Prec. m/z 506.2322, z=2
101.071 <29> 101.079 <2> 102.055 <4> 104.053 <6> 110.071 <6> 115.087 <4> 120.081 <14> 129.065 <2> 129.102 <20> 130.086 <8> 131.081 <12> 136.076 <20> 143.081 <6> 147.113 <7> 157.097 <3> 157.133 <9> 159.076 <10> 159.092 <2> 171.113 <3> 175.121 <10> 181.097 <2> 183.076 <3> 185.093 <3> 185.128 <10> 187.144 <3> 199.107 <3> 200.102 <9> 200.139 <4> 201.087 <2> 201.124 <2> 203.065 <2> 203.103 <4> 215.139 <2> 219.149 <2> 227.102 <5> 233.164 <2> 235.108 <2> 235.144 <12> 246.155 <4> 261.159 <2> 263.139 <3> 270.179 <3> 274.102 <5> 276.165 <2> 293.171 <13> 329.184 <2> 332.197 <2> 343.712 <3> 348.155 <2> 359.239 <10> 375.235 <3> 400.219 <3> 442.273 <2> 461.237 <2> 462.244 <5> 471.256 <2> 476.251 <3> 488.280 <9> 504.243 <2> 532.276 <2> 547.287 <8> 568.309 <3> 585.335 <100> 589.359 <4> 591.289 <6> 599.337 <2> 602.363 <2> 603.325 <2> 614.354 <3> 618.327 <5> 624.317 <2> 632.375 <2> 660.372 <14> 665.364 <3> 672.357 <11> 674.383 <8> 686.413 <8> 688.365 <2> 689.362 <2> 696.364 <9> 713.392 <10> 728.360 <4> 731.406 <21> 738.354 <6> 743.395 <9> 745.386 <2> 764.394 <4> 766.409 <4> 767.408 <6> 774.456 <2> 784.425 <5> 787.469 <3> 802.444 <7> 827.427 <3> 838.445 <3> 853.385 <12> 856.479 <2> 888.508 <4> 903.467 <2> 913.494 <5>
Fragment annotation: 175.12 -> y1 +R; 276.17 -> y2 +T; 462.24 -> y3 +W; 591.29 -> y4 +E; 738.35 -> y5 +F; 853.39 -> y6 +D; 159.08 -> b2 +GT; 274.10 -> b3 +D; 131.08 -> a2; 102.06 -> Imm-E; 120.08 -> Imm-F; 159.09 -> Imm-W
Sequence: GTDFEWTR
Estimated probability: 0.80
Competing matches: SADFEWTR (0.05); none of these (0.15)
Neutral mass: 1010.450 Da

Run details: Proteolysis was carried out with trypsin. MS instrument: Orbitrap Exploris 480 | fragmentation: HCD.